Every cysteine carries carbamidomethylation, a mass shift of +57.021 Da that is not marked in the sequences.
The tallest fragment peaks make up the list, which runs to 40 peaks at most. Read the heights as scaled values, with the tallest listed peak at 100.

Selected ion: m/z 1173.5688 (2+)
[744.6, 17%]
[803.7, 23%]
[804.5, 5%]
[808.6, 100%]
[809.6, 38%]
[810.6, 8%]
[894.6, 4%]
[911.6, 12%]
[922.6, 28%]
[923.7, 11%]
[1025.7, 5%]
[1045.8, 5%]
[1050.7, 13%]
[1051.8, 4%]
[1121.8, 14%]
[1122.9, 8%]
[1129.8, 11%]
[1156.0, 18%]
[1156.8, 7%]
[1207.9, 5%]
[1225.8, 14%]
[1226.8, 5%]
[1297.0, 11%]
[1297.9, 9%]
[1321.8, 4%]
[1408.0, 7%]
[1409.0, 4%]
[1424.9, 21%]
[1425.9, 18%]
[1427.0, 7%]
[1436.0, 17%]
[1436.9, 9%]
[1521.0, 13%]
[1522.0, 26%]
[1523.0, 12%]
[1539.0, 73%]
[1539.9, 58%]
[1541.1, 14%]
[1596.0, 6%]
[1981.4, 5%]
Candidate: TDPDAANLINSLAQNPPTFLSM(+15.99)
Estimated confidence: 0.90
Intensity explained: 82%
From protein: Peroxidase (SELMODRAFT_269699, D8T504)
Protein positions: 276-297
Taxon: Selaginella moellendorffii
Residues the ladder does not order: T1-I9, S11-L12, P16-F19, L20-M22
Interpreted peaks: 808.6 is y7, 809.6 is y7 isotope, 894.6 is b9-17, 911.6 is b9, 922.6 is y8, 923.7 is y8 isotope, 1025.7 is b10, 1050.7 is y9, 1051.8 is y9 isotope, 1121.8 is y10, 1122.9 is y10 isotope, 1207.9 is b12-18, 1225.8 is b12, 1226.8 is b12 isotope, 1297.0 is b13, 1297.9 is b13 isotope, 1321.8 is y12, 1408.0 is b14-17, 1409.0 is b14-17 isotope, 1424.9 is b14, 1425.9 is b14 isotope, 1436.0 is y13, 1436.9 is y13 isotope, 1521.0 is b15-18, 1522.0 is b15-17, 1523.0 is b15-17 isotope, 1539.0 is b15, 1539.9 is b15 isotope, 1981.4 is b19

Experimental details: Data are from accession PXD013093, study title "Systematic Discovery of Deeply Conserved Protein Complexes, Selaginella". Derived from Selaginella moellendorffii. Experimental condition: run type: fraction series; material: green tissue; extract: native protein extract, size exclusion chromatography; fraction: SEC fraction 30. Proteins were proteolysed with trypsin. MS instrument: Orbitrap Fusion Lumos. The fragment scans are low resolution (about ±0.5 m/z).